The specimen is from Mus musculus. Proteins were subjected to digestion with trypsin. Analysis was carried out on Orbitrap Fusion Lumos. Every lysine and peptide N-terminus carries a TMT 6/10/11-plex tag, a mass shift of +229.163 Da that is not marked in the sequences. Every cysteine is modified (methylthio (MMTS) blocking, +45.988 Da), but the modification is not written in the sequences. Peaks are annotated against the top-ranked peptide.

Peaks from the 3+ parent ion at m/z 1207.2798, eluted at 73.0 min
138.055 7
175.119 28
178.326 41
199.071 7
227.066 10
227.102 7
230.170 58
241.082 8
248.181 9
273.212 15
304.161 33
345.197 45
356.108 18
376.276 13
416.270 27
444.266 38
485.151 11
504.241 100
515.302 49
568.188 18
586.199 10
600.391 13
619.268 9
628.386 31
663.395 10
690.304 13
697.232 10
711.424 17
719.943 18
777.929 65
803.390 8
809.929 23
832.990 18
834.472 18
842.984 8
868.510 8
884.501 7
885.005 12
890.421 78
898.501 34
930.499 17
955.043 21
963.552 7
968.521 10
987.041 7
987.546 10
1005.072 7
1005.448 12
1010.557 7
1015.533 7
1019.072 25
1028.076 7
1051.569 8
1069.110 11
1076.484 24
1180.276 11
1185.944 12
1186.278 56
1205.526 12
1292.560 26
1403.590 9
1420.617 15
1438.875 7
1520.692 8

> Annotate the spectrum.
m/z 175.119: y1+ +R
m/z 304.161: y2+ +E
m/z 504.241: y4+ +AE
m/z 619.268: y5+ +D
m/z 690.304: y6+ +A
m/z 803.390: y7+ +L
m/z 890.421: y8+ +S
m/z 1005.448: y9+ +D
m/z 1076.484: y10+ +A
m/z 1205.526: y11+ +E
m/z 1292.560: y12+ +S
m/z 1420.617: y13+ +Q
m/z 1403.590: y13-NH3+
m/z 230.170: tag ion

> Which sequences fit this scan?
MVALMQEKNDLQLQVQSEADSLADAEER (confident)

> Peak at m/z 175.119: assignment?
Peak m/z 175.119 -> y1+: the last residue (R), charge 1+.

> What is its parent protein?
Myosin-1 (Myh1, Q5SX40), residues 884 to 911.

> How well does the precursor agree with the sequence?
Theoretical m/z 1207.2831; mass error -2.7 ppm.